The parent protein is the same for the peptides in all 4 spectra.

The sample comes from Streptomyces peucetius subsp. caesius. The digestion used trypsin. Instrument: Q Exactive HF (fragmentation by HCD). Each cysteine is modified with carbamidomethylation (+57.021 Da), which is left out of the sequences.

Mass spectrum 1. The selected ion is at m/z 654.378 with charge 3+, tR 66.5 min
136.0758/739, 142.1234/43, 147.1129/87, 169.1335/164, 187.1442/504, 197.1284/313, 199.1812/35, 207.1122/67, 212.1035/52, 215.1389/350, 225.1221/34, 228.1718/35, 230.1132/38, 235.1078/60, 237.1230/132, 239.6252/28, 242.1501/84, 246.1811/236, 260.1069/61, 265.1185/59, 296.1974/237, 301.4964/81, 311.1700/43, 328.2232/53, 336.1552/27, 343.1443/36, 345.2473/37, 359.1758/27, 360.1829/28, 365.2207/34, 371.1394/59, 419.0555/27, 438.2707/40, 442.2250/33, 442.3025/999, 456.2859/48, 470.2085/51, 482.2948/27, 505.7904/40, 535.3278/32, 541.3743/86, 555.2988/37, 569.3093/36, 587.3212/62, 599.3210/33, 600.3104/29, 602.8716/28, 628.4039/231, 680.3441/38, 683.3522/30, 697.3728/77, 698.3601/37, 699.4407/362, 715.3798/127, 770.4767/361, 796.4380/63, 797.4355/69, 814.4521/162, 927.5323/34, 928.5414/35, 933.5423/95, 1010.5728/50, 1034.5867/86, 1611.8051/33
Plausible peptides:
  TLLQMGAVLTYAASVPVVK 99%
Identified fragments: 136.08: Y immonium, 147.11: y1, 187.14: a2, 197.13: b2-H2O, 207.11: internal YA-CO, 212.10: internal AAS-H2O, 215.14: b2, 228.17: y2-H2O, 230.11: internal AAS, 235.11: internal YA, 237.12: internal TY-CO, 242.15: internal LQ, 246.18: y2, 260.11: internal QM, 265.12: internal TY, 296.20: internal VPV, 328.22: b3, 336.16: internal TYA, 345.25: y3, 359.18: internal MGAV, 438.27: b4-H2O, 442.30: y4, 456.29: b4, 541.37: y5, 569.31: b5-H2O, 587.32: b5, 628.40: y6, 697.37: b7-H2O, 698.36: b7-NH3, 699.44: y7, 715.38: b7, 770.48: y8, 796.44: b8-H2O, 814.45: b8, 927.53: b9, 928.54: b9 isotope, 933.54: y9, 1010.57: b10-H2O, 1034.59: y10

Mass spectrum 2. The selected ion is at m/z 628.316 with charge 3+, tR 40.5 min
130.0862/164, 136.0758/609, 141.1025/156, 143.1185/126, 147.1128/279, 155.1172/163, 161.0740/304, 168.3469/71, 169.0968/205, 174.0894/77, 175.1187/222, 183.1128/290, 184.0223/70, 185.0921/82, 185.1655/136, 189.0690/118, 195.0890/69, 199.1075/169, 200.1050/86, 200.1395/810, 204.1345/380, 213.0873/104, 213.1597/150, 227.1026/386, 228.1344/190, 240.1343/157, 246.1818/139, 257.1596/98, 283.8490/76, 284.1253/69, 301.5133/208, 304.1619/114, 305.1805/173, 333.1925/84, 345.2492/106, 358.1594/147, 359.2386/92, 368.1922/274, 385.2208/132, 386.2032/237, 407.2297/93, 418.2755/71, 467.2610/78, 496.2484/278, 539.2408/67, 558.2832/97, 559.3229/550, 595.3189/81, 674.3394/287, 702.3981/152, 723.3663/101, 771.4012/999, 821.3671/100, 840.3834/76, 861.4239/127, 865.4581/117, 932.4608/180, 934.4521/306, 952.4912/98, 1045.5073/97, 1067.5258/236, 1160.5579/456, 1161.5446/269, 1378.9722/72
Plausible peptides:
  NLPAAQQPEYPDAEALR 99%
Identified fragments: 136.08: Y immonium, 141.10: internal PA-CO, 169.10: internal PA, 175.12: y1, 185.09: internal PD-CO, 199.11: internal PE-CO, 200.14: a2, 213.09: internal PD, 227.10: internal PE, 228.13: b2, 240.13: internal PAA, 284.13: internal PDA, 359.24: y3, 368.19: internal PAAQ, 386.20: y7++, 467.26: b5, 496.25: internal PAAQQ, 559.32: y5, 595.32: b6, 674.34: y6, 723.37: b7, 771.40: y7, 934.45: y8, 1045.51: y9-H2O, 1160.56: y10

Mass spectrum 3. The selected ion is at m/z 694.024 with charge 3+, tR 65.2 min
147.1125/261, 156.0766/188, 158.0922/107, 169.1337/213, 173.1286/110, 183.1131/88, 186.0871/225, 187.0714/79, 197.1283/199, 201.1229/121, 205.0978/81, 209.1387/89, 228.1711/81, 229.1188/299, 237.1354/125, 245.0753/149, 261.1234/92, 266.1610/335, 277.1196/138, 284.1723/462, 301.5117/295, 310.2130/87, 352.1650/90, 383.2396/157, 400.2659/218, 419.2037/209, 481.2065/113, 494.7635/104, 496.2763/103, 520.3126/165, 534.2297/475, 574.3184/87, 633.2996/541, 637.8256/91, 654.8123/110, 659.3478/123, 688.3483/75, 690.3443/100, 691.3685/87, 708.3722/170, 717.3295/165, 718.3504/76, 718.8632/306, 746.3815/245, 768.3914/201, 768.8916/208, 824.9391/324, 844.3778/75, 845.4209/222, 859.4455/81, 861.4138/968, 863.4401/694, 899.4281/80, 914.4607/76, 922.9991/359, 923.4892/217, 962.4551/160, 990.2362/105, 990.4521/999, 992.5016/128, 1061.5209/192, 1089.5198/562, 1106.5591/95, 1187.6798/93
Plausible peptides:
  RFDDVLDEVKGFFEVHK 99%
Identified fragments: 147.11: y1, 201.12: internal LD-CO, 205.10: internal GF, 209.14: internal VH-CO, 228.17: internal VK, 229.12: internal LD, 237.14: internal VH, 245.08: internal DE, 266.16: y2-H2O, 277.12: internal FE, 284.17: y2, 352.17: internal GFF, 383.24: y3, 419.20: b3, 481.21: internal GFFE, 496.28: y8++, 534.23: b4, 633.30: b5, 637.83: b11++, 659.35: y5, 688.35: precursor-NH3+++, 746.38: b6, 844.38: b7-NH3, 861.41: b7, 863.44: y7, 962.46: a8, 990.45: b8, 1061.52: a9, 1089.52: b9

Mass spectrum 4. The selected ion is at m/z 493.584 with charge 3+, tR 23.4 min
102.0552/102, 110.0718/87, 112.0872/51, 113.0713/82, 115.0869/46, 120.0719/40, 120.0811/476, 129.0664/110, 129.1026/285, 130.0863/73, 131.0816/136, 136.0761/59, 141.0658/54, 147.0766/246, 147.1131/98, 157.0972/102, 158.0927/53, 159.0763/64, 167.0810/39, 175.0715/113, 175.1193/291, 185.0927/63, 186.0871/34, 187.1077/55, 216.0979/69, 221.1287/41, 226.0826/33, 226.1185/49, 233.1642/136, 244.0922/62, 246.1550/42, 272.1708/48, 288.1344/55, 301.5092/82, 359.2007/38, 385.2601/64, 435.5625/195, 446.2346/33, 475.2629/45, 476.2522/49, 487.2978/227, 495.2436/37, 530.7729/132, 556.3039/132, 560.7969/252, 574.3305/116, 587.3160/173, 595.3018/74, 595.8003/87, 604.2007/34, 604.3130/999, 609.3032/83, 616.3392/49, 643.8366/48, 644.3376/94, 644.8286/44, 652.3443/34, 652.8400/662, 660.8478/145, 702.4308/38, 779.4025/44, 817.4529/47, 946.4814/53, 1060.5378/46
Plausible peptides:
  SSPSGQRYEQLAR 99%
Identified fragments: 102.06: E immonium, 112.09: R-NH3 immonium, 136.08: Y immonium, 147.08: a2, 157.10: internal SP-CO, 158.09: y1-NH3, 167.08: internal SP-H2O, 175.07: b2, 175.12: y1, 185.09: internal SP, 186.09: internal GQ, 246.16: y2, 435.56: y11+++, 487.30: y4, 560.80: y9++, 595.30: y10-H2O++, 595.80: y10-NH3++, 604.31: y10++, 616.34: y5, 643.84: y11-H2O++, 652.84: y11++, 779.40: y6

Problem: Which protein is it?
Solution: Phospho-2-dehydro-3-deoxyheptonate aldolase (OGH68_09270, A0ABY6I3V9).

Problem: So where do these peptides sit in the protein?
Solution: NLPAAQQPEYPDAEALR (17-33), TLLQMGAVLTYAASVPVVK (92-110), SSPSGQRYEQLAR (197-209), RFDDVLDEVKGFFEVHK (370-386).

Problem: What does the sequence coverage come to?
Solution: In residues: 66 of 450, or 15%.